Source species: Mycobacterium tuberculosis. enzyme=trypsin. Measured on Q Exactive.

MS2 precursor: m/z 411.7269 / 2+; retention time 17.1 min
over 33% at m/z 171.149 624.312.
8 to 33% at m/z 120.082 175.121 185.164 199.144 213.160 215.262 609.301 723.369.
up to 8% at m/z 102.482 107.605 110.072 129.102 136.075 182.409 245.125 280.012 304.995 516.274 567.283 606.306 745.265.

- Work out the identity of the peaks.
  y1	175.121
y5	567.283
y6	624.312
y7	723.369
b2	199.144
y2-NH3	245.125
y6-H2O	606.306
a2	171.149
immonium F	120.082

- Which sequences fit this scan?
  VVGGTFSR (very strong)

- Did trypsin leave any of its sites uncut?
  No site was missed.

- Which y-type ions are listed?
  y1, y5, y6 and y7.

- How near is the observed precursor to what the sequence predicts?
  theoretical_mz=411.7271; error=-0.4 ppm.